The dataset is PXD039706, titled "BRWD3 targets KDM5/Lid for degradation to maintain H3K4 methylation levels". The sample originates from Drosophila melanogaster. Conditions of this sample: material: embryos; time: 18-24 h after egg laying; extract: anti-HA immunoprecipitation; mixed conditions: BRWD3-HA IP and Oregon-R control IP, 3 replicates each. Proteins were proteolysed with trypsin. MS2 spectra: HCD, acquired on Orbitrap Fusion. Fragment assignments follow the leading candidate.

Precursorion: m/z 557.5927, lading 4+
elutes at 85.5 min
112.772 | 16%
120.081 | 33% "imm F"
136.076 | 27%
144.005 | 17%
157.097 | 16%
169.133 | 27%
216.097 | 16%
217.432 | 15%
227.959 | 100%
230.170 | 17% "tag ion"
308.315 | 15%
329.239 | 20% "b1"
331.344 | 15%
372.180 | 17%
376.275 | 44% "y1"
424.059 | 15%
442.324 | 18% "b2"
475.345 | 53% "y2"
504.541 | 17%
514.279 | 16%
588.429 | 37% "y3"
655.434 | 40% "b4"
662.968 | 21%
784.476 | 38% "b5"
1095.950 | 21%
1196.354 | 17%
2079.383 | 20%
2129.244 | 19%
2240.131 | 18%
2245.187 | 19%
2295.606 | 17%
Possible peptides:
1. (tmt)-VLNVETNFISPPVIVK(tmt): 90%
Error: +1.1 ppm; Intensity explained: 38%; Backbone bonds with an ion: 7 of 15